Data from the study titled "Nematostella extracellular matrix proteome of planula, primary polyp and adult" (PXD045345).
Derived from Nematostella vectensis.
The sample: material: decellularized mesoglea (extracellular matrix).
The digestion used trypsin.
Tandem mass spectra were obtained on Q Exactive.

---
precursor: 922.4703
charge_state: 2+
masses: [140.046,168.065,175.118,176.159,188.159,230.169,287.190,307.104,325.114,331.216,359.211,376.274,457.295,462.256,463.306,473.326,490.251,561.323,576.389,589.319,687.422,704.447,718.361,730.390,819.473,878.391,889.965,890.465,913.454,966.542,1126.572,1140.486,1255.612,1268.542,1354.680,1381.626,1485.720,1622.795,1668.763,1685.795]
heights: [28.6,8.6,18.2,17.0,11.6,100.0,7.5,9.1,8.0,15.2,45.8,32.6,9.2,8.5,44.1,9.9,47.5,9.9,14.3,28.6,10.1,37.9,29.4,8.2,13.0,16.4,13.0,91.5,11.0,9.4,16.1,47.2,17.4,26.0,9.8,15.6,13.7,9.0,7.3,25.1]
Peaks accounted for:
376.274: y1+ +K[+229.1629]
463.306: y2+ +S
576.389: y3+ +I
704.447: y4+ +Q
819.473: y5+ +D
966.542: y6+ +F
1126.572: y7+ +C[+57.0215]
1255.612: y8+ +E
1354.680: y9+ +V
1485.720: y10+ +M
359.211: b1+ +[+229.1629]-E
490.251: b2+ +M
589.319: b3+ +V
718.361: b4+ +E
878.391: b5+ +C[+57.0215]
1140.486: b7+ +FD
1268.542: b8+ +Q
1381.626: b9+ +I
687.422: y4-NH3+
331.216: a1+
462.256: a2+
561.323: a3+
913.454: p-H2O++
230.169: tag ion
Sequence: [+229.1629]-EMVEC[+57.0215]FDQISK[+229.1629] (0.99)
Modified residues: a TMT 6/10/11-plex tag on the N-terminus, carbamidomethylation on C5 and a TMT 6/10/11-plex tag on K11
Theoretical neutral mass: 1842.9262 Da
Explained intensity: 69%
Backbone bonds with an ion: 10 of 10
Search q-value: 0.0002
From protein: Delta(3,5)-Delta(2,4)-dienoyl-CoA isomerase, mitochondrial (NEMVEDRAFT_v1g114223, A7SDI6)
Protein positions: 42-52
Organism: Nematostella vectensis
Neutral mass: 1842.926 Da